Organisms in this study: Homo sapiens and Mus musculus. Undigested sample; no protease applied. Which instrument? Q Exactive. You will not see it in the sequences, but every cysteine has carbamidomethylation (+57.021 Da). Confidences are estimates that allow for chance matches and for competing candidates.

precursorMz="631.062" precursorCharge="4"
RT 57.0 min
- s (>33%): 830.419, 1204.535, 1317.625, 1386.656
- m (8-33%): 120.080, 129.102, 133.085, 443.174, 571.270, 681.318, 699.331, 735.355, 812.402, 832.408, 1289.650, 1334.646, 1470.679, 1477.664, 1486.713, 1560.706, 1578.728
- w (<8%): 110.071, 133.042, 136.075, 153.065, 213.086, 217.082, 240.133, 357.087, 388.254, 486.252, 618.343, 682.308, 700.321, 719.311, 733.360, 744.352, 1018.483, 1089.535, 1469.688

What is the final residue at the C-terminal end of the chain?
Leucine or isoleucine (L/I).

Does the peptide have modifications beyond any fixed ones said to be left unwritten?
No, nothing to report.

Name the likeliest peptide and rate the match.
DEKLFTFHADICTLPDTEKQI - 99%

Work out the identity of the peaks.
110.071 Imm-H | 120.080 Imm-F | 133.042 Imm-C(cam) | 213.086 internal-PD | 217.082 a2 | 388.254 y3 | 443.174 internal-PDTE | 486.252 b4 | 571.270 internal-PDTEK | 618.343 y5 | 699.331 internal-PDTEKQ | 733.360 y6 | 812.402 y7-18 | 830.419 y7 | 1018.483 b8 | 1089.535 b9 | 1204.535 b10 | 1289.650 a11 | 1317.625 b11 | 1477.664 b12 | 1486.713 y13-17 | 1560.706 b13-18 | 1578.728 b13

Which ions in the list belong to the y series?
y3, y5, y6 and y7.

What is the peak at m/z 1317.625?
The peak at m/z 1317.625 is b11: the first 11 residues (DEKLFTFHADI), charge 1+.

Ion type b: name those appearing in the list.
b4, b8, b9, b10, b11, b12 and b13.

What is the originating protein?
Albumin (ALB, P02769, Bos taurus), residues 526 to 546.